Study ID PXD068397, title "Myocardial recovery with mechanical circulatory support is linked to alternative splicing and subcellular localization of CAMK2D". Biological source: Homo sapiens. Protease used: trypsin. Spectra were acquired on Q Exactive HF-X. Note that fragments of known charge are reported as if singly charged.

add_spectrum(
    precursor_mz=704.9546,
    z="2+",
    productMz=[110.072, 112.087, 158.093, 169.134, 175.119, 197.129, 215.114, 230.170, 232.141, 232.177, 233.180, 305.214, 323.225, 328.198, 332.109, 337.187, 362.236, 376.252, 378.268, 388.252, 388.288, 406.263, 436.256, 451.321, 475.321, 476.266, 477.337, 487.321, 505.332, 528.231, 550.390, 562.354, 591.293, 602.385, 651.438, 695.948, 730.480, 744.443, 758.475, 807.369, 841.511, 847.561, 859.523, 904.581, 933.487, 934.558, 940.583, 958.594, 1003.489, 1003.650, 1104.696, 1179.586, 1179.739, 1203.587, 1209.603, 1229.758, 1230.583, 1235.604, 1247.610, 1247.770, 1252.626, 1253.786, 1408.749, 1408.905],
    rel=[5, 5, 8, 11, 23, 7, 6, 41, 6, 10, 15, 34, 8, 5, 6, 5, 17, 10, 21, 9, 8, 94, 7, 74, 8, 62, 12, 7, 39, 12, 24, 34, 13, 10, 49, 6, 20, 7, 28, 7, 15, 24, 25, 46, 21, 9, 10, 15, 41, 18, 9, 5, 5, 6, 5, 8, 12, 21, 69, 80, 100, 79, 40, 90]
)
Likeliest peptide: (tmtpro)-TVGPVTVK(tmtpro) [0.99]
Modifications: a TMTpro tag on the N-terminus and a TMTpro tag on K8 | Formula: C52[13C]14H115N11[15N]4O17 | Monoisotopic mass: 1407.8946 Da | Bonds covered: 6 of 7 | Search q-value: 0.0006 | Specificity: one end was not made by the enzyme | Residues whose order the peaks leave open: P4-V5
Interpreted peaks: [(451.321, "y1"), (550.390, "y2"), (651.438, "y3"), (847.561, "y5"), (904.581, "y6"), (1003.650, "y7"), (406.263, "b1"), (505.332, "b2"), (562.354, "b3"), (758.475, "b5"), (859.523, "b6"), (958.594, "b7"), (487.321, "b2-H2O"), (841.511, "b6-H2O"), (940.583, "b7-H2O"), (378.268, "a1"), (477.337, "a2"), (730.480, "a5"), (695.948, "prec-H2O++"), (1408.905, "prec"), (305.214, "whole tag")]